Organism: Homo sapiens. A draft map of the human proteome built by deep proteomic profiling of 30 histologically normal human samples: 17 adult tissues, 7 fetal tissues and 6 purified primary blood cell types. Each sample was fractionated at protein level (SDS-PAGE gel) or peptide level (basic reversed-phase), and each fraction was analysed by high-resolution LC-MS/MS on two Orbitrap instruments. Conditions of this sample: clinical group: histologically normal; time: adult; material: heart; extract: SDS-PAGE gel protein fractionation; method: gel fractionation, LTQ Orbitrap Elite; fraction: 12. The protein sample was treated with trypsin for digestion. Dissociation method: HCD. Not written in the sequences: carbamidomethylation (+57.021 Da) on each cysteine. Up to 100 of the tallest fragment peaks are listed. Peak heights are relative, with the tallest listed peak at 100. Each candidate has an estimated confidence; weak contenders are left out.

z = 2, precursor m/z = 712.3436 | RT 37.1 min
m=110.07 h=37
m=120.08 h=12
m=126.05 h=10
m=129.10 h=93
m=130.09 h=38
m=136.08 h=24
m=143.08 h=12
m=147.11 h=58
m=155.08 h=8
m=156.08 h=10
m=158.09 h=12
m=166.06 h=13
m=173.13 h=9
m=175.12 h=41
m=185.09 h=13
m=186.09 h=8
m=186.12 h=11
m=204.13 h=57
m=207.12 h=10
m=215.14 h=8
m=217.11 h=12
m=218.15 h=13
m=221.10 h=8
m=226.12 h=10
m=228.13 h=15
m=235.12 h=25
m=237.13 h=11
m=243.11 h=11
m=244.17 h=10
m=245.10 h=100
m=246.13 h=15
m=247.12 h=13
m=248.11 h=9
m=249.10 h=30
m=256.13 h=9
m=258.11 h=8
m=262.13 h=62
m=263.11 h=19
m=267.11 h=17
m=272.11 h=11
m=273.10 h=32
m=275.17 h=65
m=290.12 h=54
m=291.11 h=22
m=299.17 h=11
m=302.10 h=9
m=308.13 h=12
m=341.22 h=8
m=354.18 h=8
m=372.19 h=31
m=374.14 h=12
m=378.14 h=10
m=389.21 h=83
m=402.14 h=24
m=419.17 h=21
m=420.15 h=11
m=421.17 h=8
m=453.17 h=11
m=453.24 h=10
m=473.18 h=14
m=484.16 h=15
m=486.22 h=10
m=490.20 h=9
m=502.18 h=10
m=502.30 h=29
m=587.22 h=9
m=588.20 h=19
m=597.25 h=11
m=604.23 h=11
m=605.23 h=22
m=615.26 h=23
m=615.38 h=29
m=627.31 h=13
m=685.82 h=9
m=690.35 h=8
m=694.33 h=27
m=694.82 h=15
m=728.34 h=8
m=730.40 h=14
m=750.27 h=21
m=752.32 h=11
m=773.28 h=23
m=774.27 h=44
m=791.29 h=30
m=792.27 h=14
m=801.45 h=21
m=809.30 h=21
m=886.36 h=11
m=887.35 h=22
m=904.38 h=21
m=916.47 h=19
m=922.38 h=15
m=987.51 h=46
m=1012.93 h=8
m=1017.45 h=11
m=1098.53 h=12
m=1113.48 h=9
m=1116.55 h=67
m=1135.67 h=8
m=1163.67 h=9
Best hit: (+42.01)-QHEADADLINAGK
Estimated confidence: secure, 99%
Elemental formula: C59H94N18O23; Theoretical neutral mass: 1422.6739 Da; Explained intensity: 54%; From protein: Succinyl-CoA:3-ketoacid coenzyme A transferase 1, mitochondrial (OXCT1, P55809); Residues: 356-368; Taxon: Homo sapiens; Neutral mass: 1422.673 Da; Residues whose order the peaks leave open: none
What each peak is: {"110.07": "H immonium", "129.10": "y_1-H2O", "130.09": "y_1-NH3", "143.08": "a_1", "147.11": "y_1", "158.09": "internal NA-CO", "186.09": "internal NA", "186.12": "y_2-H2O", "204.13": "y_2", "228.13": "internal IN", "243.11": "internal NAG", "249.10": "internal HE-H2O", "258.11": "internal ADA", "267.11": "internal HE", "275.17": "y_3", "290.12": "b_2-H2O", "291.11": "b_2-NH3", "299.17": "internal INA", "302.10": "internal DAD", "308.13": "b_2", "341.22": "internal LIN", "372.19": "y_4-NH3", "389.21": "y_4", "419.17": "b_3-H2O", "420.15": "b_3-NH3", "453.17": "internal HEAD", "490.20": "b_4-H2O", "502.30": "y_5", "605.23": "b_5-H2O", "615.38": "y_6", "627.31": "y_12++", "730.40": "y_7", "791.29": "b_7-H2O", "792.27": "b_7-NH3", "801.45": "y_8", "809.30": "b_7", "904.38": "b_8-H2O", "916.47": "y_9", "922.38": "b_8", "987.51": "y_10", "1098.53": "y_11-H2O", "1116.55": "y_11"}